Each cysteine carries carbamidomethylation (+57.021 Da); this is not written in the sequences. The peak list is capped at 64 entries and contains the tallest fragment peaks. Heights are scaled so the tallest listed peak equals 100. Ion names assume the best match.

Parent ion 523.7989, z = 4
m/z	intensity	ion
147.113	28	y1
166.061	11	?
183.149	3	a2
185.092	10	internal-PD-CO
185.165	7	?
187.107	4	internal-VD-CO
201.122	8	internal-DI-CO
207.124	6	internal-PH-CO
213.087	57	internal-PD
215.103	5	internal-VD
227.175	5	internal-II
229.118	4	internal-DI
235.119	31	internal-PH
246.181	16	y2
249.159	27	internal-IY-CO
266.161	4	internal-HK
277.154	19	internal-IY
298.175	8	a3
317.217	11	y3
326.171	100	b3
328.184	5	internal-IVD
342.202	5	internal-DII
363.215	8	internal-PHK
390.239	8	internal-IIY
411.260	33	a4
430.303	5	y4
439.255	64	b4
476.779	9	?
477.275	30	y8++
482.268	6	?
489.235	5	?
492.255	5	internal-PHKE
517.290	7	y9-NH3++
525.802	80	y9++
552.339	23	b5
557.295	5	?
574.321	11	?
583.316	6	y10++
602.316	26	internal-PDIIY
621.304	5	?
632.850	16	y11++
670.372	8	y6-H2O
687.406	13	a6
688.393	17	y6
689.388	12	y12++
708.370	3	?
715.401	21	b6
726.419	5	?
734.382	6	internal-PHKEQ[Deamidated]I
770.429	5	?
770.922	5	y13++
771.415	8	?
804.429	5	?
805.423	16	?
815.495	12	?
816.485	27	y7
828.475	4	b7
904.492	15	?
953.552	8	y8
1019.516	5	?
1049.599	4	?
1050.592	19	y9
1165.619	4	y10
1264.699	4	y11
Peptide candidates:
1. IPDIIYIVDPHKEQ[Deamidated]IAVK, 0.95
Modifications: deamidation on Q14
Formula: C98H158N22O28
Monoisotopic mass: 2091.1616 Da
Explained intensity: 86%
Bond coverage: 14 of 17
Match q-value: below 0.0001
Observed mass: 2091.166 Da
Residues the ladder does not order: I1-D3, E13-Q14

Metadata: The biological material was derived from Streptococcus mutans serotype C. Experimental condition: material: cytoplasmic membrane; medium: Terleckyj defined medium; genotype: sfp deletion. Peptides were produced with trypsin as the protease. Instrument used: Q Exactive HF.